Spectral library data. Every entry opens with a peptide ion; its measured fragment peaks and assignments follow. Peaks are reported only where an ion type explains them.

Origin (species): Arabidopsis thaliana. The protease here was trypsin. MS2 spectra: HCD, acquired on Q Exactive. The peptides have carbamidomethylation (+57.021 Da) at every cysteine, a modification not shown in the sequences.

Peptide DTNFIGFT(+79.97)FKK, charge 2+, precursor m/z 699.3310
147.113,0.151 [y1]; 189.087,0.177 [a2]; 199.072,0.158 [b2-H2O]; 216.098,0.060 [internal TN]; 217.082,0.198 [b2]; 234.124,0.140 [internal NF-CO]; 262.119,0.095 [internal NF]; 275.208,0.089 [y2]; 313.115,0.212 [b3-H2O]; 331.125,0.370 [b3];
422.277,0.098 [y3]; 450.199,0.165 [a4]; 478.194,0.397 [b4]; 505.315,0.125 [y4-H3PO4]; 542.303,0.094 [y9-H3PO4++]; 591.284,0.112 [b5]; 592.828,0.091 [y10-H3PO4++]; 650.341,1.000 [precursor-H3PO4++]; 652.384,0.064 [y5-H3PO4]; 690.322,0.073 [precursor-H2O++];
690.816,0.082 [precursor-NH3++]; 709.404,0.597 [y6-H3PO4]; 807.381,0.490 [y6]; 822.488,0.395 [y7-H3PO4]; 920.465,0.378 [y7]; 969.557,0.169 [y8-H3PO4]; 1067.536,0.146 [y8]; 1083.600,0.085 [y9-H3PO4]; 1181.578,0.051 [y9]
Certainty: 0.99

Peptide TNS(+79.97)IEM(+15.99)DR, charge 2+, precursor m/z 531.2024
175.119,0.444 [y1]; 199.071,0.292 [b2-NH3]; 216.098,0.565 [b2]; 285.120,0.326 [b3-H3PO4]; 374.668,0.140 [y6-H3PO4++]; 398.204,0.153 [b4-H3PO4]; 431.688,0.410 [y7-H3PO4++]; 480.677,0.162 [y7++]; 482.214,1.000 [precursor-H3PO4++]; 502.228,0.265 [y4-CH4SO];
522.694,0.215 [precursor-NH3++]; 566.224,0.795 [y4]; 679.309,0.367 [y5]; 748.330,0.656 [y6-H3PO4]; 846.310,0.448 [y6]
Certainty: 0.99